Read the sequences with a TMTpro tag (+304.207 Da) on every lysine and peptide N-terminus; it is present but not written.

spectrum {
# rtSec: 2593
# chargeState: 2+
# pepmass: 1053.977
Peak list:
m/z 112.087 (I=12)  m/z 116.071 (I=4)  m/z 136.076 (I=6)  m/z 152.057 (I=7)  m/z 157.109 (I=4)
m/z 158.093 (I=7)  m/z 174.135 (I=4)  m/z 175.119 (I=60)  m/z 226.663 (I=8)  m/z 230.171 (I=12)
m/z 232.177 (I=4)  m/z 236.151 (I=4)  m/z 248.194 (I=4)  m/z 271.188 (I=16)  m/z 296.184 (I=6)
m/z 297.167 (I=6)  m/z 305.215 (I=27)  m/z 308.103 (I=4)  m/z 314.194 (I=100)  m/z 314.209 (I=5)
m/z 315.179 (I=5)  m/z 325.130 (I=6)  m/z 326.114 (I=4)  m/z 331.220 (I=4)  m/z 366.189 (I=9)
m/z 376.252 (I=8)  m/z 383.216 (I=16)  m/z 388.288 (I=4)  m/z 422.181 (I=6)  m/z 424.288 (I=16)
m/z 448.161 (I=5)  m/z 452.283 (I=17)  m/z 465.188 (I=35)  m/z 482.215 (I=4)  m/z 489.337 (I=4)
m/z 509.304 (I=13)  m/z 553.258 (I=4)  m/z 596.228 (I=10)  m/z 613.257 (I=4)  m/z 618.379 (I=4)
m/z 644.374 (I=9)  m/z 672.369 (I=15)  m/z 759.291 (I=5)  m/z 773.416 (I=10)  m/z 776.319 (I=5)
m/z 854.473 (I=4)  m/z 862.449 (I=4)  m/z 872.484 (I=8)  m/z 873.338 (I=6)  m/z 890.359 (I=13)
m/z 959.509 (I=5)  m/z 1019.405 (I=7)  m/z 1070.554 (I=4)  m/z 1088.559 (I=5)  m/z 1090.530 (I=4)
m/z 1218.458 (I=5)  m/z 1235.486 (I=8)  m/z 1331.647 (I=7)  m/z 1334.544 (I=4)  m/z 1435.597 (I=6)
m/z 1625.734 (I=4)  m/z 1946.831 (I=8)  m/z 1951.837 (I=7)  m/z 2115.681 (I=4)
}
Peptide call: FGYTVSEENYMC(triox)RR (90%)
Elemental formula: C83[13C]7H136N22[15N]2O30S2 | Monoisotopic mass: 2105.9471 Da | Intensity explained: 70% | Cleavages seen: 13 of 13 | Source protein: Glucosamine 6-phosphate N-acetyltransferase (GNPNAT1, Q96EK6) | Measured neutral mass: 2105.939 Da
Fragment matches: 112.087 (imm(R-NH3)), 136.076 (imm(Y)), 157.109 (y_1-H2O), 158.093 (y_1-NH3), 175.119 (y_1), 305.215 (cleaved tag), 308.103 (int C(triox)R), 314.194 (y_2-NH3), 331.220 (y_2), 424.288 (a_1), 452.283 (b_1), 465.188 (y_3-NH3), 482.215 (y_3), 509.304 (b_2), 596.228 (y_4-NH3), 613.257 (y_4), 644.374 (a_3), 672.369 (b_3), 759.291 (y_5-NH3), 773.416 (b_4), 776.319 (y_5), 854.473 (b_5-H2O), 872.484 (b_5), 873.338 (y_6-NH3), 890.359 (y_6), 959.509 (b_6), 1019.405 (y_7), 1070.554 (b_7-H2O), 1088.559 (b_7), 1218.458 (y_9-NH3), 1235.486 (y_9), 1331.647 (b_9), 1334.544 (y_10), 1435.597 (y_11)

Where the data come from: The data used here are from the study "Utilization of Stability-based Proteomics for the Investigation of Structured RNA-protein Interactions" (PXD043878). organism=Homo sapiens. Experimental condition: strain: LNCaP; material: nuclear lysate. The protease here was trypsin. These are HCD spectra acquired on Orbitrap Exploris 480.